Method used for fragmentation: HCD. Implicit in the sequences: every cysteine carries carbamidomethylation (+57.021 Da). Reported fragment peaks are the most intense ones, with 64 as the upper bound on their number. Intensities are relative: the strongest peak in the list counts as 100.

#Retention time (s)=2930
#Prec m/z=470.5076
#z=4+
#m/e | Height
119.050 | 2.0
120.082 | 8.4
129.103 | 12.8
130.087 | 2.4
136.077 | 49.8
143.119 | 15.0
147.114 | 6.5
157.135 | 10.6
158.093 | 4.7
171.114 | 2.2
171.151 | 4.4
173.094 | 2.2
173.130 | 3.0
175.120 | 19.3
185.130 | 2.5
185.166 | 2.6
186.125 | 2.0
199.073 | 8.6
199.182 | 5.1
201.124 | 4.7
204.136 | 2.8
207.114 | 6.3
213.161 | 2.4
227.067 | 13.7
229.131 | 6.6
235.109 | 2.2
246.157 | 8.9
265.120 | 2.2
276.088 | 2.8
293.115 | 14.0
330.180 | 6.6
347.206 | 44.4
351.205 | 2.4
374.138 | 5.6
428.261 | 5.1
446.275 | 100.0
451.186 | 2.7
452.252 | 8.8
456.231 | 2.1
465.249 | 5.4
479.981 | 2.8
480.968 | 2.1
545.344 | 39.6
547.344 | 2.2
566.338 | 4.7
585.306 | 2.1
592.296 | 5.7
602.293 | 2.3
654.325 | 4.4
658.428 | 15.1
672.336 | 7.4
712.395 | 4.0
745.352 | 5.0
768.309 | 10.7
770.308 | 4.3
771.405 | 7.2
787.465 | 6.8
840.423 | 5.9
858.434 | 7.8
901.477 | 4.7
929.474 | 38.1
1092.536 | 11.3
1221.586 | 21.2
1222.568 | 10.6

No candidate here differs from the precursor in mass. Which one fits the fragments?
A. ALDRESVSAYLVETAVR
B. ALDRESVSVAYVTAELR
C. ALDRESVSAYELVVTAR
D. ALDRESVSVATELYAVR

Choose C, ALDRESVSAYELVVTAR. b and y ions that find a matching peak: 10 for A, 6 for B, 15 for C and 6 for D.

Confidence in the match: secure
What each peak is: y1 (175.120), y2 (246.157), y3 (347.206), y4 (446.275), y5 (545.344), y6 (658.428), y7 (787.465), b2 (185.130), b5 (585.306), b6 (672.336), b7 (771.405), b8 (858.434), b9 (929.474), b10 (1092.536), b11 (1221.586), y1-NH3 (158.093), y2-NH3 (229.131), y3-NH3 (330.180), y4-H2O (428.261), b6-H2O (654.325), b8-H2O (840.423), b9-H2O 2+ (456.231), b11-H2O 2+ (602.293), a2 (157.135), a9 (901.477), int(TA) (173.094), int(VT-CO) (173.130), int(LV-CO) (185.166), int(VT) (201.124), int(AY-CO) (207.114), int(LV) (213.161), int(AY) (235.109), int(YE-CO) (265.120), int(YE) (293.115), int(SAYE) (451.186), Y immonium (136.077)